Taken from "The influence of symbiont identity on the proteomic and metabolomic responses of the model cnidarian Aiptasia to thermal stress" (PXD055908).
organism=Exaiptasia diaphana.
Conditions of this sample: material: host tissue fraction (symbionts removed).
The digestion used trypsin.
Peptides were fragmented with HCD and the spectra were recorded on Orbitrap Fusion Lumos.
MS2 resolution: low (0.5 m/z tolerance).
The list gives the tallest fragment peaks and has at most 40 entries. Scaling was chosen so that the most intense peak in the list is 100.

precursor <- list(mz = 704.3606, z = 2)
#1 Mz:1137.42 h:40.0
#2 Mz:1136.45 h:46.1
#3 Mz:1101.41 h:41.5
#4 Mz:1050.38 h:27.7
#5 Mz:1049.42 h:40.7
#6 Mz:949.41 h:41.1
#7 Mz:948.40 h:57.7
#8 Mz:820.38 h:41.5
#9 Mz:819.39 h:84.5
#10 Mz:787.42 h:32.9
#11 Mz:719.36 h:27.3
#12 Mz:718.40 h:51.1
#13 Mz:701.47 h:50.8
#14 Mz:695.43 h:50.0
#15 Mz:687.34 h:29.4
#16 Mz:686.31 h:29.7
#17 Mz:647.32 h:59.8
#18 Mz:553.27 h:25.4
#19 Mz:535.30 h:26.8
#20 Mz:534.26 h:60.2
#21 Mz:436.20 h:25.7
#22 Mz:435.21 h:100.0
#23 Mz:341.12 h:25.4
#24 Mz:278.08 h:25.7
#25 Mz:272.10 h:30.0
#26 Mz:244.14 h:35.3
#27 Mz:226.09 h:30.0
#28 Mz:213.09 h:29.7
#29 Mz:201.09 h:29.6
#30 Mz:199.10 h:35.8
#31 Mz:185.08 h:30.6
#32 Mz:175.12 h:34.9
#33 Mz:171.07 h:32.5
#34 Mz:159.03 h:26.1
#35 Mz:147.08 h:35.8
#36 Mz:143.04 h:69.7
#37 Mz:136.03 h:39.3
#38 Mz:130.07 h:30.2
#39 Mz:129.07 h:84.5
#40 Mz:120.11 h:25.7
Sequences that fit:
* AAESTETAIVPYR, high
Mass error: +1.8 ppm
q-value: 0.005
Measured neutral mass: 1406.707 Da
Order taken from the database: P11-Y12
Peaks accounted for:
#1 Mz:1137.42 h:40.0 label:y10 M+1
#2 Mz:1136.45 h:46.1 label:y10
#3 Mz:1101.41 h:41.5 label:?
#4 Mz:1050.38 h:27.7 label:y9 M+1
#5 Mz:1049.42 h:40.7 label:y9
#6 Mz:949.41 h:41.1 label:y8 M+1
#7 Mz:948.40 h:57.7 label:y8
#8 Mz:820.38 h:41.5 label:y7 M+1
#9 Mz:819.39 h:84.5 label:y7
#10 Mz:787.42 h:32.9 label:?
#11 Mz:719.36 h:27.3 label:y6 M+1
#12 Mz:718.40 h:51.1 label:y6
#13 Mz:701.47 h:50.8 label:?
#14 Mz:695.43 h:50.0 label:p-H2O(2+)
#15 Mz:687.34 h:29.4 label:?
#16 Mz:686.31 h:29.7 label:?
#17 Mz:647.32 h:59.8 label:y5
#18 Mz:553.27 h:25.4 label:?
#19 Mz:535.30 h:26.8 label:y4 M+1
#20 Mz:534.26 h:60.2 label:y4
#21 Mz:436.20 h:25.7 label:y3 M+1
#22 Mz:435.21 h:100.0 label:y3
#23 Mz:341.12 h:25.4 label:b4-H2O
#24 Mz:278.08 h:25.7 label:?
#25 Mz:272.10 h:30.0 label:b3
#26 Mz:244.14 h:35.3 label:a3
#27 Mz:226.09 h:30.0 label:?
#28 Mz:213.09 h:29.7 label:?
#29 Mz:201.09 h:29.6 label:?
#30 Mz:199.10 h:35.8 label:?
#31 Mz:185.08 h:30.6 label:?
#32 Mz:175.12 h:34.9 label:y1
#33 Mz:171.07 h:32.5 label:?
#34 Mz:159.03 h:26.1 label:?
#35 Mz:147.08 h:35.8 label:?
#36 Mz:143.04 h:69.7 label:b2
#37 Mz:136.03 h:39.3 label:immonium Y
#38 Mz:130.07 h:30.2 label:?
#39 Mz:129.07 h:84.5 label:?
#40 Mz:120.11 h:25.7 label:?